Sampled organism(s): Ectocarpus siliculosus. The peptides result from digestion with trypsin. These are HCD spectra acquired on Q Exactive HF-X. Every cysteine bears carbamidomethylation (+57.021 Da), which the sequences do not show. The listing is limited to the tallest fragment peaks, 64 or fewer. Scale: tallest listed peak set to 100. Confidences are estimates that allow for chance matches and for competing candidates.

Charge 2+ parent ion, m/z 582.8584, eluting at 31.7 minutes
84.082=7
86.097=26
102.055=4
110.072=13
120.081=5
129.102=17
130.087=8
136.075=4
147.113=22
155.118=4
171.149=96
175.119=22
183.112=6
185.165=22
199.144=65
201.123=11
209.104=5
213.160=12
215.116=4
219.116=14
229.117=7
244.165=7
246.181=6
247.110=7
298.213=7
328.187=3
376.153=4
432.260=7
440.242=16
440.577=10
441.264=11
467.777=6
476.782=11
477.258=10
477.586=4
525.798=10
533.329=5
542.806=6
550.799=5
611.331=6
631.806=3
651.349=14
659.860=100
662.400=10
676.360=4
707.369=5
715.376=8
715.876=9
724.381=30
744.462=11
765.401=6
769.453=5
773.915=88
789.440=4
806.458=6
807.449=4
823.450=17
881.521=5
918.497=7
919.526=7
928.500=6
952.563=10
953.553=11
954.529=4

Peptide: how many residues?
Number of residues: 11.

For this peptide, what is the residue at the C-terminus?
Residue: lysine (K).

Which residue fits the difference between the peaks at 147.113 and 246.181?
Observed 99.068, residue mass 99.068, matched to valine (V).

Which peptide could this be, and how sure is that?
VIAHTQVGLVK
ID confidence: 0.99

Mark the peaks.
84.082  Imm-K-NH3
86.097  Imm-L/I
110.072  Imm-H
129.102  y1-H2O
130.087  y1-NH3
147.113  y1
185.165  a2
213.160  b2
246.181  y2
432.260  y8-H2O^2
441.264  y8^2
467.777  y9-H2O^2
476.782  y9^2
533.329  y10^2
744.462  y7
806.458  b8
881.521  y8
952.563  y9
Likely also present: VVVEPHRHEGVFIAR [z=3] - y1 175.119, b2 199.144, b3 298.213, y6 662.400, y8 928.500, b8 954.529